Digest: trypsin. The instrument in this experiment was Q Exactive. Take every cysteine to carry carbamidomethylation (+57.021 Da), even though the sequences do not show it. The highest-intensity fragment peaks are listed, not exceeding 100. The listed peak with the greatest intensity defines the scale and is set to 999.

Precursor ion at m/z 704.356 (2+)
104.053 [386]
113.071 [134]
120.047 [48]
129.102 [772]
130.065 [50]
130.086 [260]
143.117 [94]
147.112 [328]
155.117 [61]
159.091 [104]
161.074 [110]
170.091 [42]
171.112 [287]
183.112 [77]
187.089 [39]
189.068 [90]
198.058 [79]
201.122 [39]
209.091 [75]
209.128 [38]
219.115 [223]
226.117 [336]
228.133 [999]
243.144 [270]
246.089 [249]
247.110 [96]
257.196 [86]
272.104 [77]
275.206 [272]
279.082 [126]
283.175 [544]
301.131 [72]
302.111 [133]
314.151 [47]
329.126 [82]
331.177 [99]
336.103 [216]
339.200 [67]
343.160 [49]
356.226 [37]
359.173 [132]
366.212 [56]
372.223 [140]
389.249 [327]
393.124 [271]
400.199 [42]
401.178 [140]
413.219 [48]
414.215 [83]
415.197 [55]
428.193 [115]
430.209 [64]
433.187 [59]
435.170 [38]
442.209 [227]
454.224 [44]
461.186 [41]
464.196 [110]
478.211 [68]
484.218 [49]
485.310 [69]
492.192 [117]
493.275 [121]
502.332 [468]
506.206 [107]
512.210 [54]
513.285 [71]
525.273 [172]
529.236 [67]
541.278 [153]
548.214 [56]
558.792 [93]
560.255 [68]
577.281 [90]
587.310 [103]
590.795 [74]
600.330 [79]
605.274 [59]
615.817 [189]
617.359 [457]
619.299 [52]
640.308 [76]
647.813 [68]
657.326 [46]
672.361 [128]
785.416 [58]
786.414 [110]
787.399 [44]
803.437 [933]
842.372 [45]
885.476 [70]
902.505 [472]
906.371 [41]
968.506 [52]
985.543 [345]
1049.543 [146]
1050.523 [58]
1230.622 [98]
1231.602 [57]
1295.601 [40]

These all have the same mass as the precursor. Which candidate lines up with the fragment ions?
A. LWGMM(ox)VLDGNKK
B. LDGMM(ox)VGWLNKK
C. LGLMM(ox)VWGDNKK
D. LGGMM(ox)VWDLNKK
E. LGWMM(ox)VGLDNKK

Final answer: D, LGGMM(ox)VWDLNKK. In terms of matched b and y ions, the counts are 4 for A, 6 for B, 6 for C, 17 for D and 7 for E.

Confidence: confident, 99%
Fragment assignments:
m/z 228.133: b3
m/z 803.437: y6
m/z 129.102: y1-H2O
m/z 902.505: y7
m/z 502.332: y4
m/z 617.359: y5
m/z 104.053: imm(M)
m/z 985.543: y8-CH4SO
m/z 147.112: y1
m/z 389.249: y3
m/z 171.112: b2
m/z 275.206: y2
m/z 393.124: int GGMM(ox)
m/z 243.144: int NK
m/z 130.086: y1-NH3
m/z 246.089: int GGM
m/z 442.209: b5-CH4SO
m/z 219.115: int M(ox)V-CO
m/z 336.103: int GMM(ox)
m/z 615.817: y11-CH4SO 2+
m/z 525.273: y8 2+
m/z 541.278: b6-CH4SO
m/z 1049.543: y8
m/z 372.223: y3-NH3
m/z 401.178: int VWD
m/z 302.111: int WD
m/z 359.173: b4
m/z 672.361: precursor-CH4SO 2+
m/z 279.082: int MM(ox)
m/z 493.275: y8-CH4SO 2+
m/z 161.074: int GM-CO
m/z 786.414: y6-NH3
m/z 506.206: b5
m/z 159.091: imm(W)
m/z 331.177: a4
m/z 1230.622: y11-CH4SO
m/z 247.110: int M(ox)V
m/z 143.117: a2
m/z 558.792: y9-CH4SO 2+
m/z 577.281: a6
m/z 189.068: int GM
m/z 257.196: y2-H2O
m/z 600.330: y5-NH3
m/z 590.795: y9 2+
m/z 885.476: y7-NH3
m/z 485.310: y4-NH3
m/z 647.813: y11 2+
m/z 478.211: a5
m/z 529.236: int WDLN
m/z 433.187: int M(ox)VW
m/z 605.274: b6
m/z 548.214: int M(ox)VWD
m/z 415.197: int WDL
m/z 619.299: y10 2+
m/z 343.160: int DLN
m/z 435.170: int GMM(ox)V
m/z 356.226: int LNK